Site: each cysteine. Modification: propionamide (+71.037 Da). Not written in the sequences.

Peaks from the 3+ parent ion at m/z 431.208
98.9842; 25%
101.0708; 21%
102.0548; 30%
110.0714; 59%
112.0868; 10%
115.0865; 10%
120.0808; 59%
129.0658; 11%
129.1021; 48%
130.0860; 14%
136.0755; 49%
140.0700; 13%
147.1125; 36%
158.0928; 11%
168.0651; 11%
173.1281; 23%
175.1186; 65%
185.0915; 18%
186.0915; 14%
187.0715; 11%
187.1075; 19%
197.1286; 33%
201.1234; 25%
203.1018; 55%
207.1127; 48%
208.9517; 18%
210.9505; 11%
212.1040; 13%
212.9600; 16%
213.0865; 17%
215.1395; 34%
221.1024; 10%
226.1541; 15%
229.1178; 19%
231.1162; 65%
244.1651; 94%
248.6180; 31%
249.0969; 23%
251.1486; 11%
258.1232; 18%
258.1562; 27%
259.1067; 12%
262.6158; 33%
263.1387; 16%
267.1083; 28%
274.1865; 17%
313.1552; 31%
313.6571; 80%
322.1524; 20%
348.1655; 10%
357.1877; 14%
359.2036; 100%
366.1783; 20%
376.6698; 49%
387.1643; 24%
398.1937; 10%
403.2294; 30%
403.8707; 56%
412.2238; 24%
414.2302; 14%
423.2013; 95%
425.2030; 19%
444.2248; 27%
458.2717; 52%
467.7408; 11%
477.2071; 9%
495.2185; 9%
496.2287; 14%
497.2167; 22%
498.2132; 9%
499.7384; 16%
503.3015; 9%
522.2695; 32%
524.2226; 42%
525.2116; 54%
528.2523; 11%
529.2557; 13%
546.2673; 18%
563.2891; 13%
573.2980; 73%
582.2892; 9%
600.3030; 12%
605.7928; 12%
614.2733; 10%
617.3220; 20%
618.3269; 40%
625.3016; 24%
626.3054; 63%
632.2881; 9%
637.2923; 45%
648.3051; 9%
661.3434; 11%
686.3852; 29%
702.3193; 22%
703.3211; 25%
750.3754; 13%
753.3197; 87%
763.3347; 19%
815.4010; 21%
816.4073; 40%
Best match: QFEHLDVTM(ox)R
How sure: secure
Mods: oxidation on M9 | Calculated monoisotopic mass: 1290.6027 Da | Bonds covered: 8 of 9 | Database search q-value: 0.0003 | Source protein: Formimidoyltransferase-cyclodeaminase (FTCD, A0A3Q1MBB6) | Position in protein: 467-476 | Taxon: Bos taurus | Precursor neutral mass: 1290.602 Da | Residues whose order the peaks leave open: F2-E3
What each peak is: [(101.07, "a1"), (102.05, "Imm-E"), (110.07, "Imm-H"), (112.09, "Imm-R-NH3"), (120.08, "Imm-F"), (158.09, "y1-NH3"), (175.12, "y1"), (203.10, "y3-H2O^2"), (212.10, "y3^2"), (258.12, "b2-H2O"), (258.16, "y2-CH4SO"), (259.11, "b2-NH3"), (262.62, "b4-H2O^2"), (322.15, "y2"), (359.20, "y3-CH4SO"), (366.18, "HLD internal"), (376.67, "b6-H2O^2"), (387.16, "b3-H2O"), (412.22, "y7-CH4SO^2"), (423.20, "y3"), (425.20, "p-H2O^3"), (444.22, "y7^2"), (458.27, "y4-CH4SO"), (495.22, "EHLD internal"), (499.74, "y8-H2O^2"), (522.27, "y4"), (524.22, "b4-H2O"), (525.21, "b4-NH3"), (573.30, "y5-CH4SO"), (582.29, "y9^2"), (637.29, "y5"), (686.39, "y6-CH4SO"), (750.38, "y6"), (753.32, "b6-NH3")]

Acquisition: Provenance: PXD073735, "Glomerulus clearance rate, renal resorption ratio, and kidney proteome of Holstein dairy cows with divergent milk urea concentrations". Source organism: Bos taurus. Conditions of this sample: strain: German Holstein; material: kidney cortex and medulla; medium: total mixed ration, 15% crude protein. Enzyme: trypsin. MS used: Q Exactive HF.